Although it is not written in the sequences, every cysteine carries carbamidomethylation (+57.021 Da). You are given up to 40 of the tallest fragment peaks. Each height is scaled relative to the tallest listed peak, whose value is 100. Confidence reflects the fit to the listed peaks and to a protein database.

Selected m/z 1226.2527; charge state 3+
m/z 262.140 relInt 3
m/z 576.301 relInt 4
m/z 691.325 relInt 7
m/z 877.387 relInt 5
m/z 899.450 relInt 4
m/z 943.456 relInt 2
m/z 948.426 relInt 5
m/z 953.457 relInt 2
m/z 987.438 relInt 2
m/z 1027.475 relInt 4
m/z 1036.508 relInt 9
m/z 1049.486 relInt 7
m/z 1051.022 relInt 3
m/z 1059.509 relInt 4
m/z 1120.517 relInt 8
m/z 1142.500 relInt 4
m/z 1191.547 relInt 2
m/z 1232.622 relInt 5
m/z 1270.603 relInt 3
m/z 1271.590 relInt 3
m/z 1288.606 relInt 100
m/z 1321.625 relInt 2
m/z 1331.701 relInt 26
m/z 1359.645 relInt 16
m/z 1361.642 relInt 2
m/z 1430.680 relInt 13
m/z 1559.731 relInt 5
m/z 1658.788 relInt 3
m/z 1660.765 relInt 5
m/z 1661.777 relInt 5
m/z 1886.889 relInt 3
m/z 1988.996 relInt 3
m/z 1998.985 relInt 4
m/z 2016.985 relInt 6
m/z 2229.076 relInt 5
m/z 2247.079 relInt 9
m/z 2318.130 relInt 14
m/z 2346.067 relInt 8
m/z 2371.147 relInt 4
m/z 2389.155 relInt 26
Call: ILDGAEGKDHPVVPDDASSLTEAAPAATAADDKADDK
Reliability: 0.99
PTMs: none | Formula: C154H246N42O62 | Precursor error: -0.7 ppm | Taxon: Streptomyces rimosus
Ions assigned:
- 262.140: y2
- 576.301: y5
- 691.325: y6
- 877.387: y8
- 899.450: b9
- 943.456: b19-H2O^2
- 948.426: y9
- 1036.508: b10
- 1049.486: y10
- 1051.022: b21-NH3^2
- 1059.509: b21^2
- 1120.517: y11
- 1191.547: y12
- 1232.622: b12
- 1270.603: y13-H2O
- 1271.590: y13-NH3
- 1288.606: y13
- 1331.701: b13
- 1359.645: y14
- 1430.680: y15
- 1559.731: y16
- 1658.788: b16
- 1660.765: y17
- 1661.777: y17 M+1
- 1886.889: b19-NH3
- 1988.996: a20
- 1998.985: b20-H2O
- 2016.985: b20
- 2229.076: b22-H2O
- 2247.079: b22
- 2318.130: b23
- 2346.067: y24
- 2371.147: b24-H2O
- 2389.155: b24

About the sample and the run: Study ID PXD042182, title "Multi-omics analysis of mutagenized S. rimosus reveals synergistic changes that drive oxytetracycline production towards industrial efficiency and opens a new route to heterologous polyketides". The material is from Streptomyces rimosus subsp. rimosus. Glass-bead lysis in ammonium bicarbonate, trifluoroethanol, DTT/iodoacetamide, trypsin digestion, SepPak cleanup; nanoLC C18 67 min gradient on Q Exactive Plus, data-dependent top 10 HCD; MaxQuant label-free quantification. Recorded for this sample: material: cells. Proteolytic enzyme: trypsin. The software merged each recognised isotope cluster into one peak at charge 1.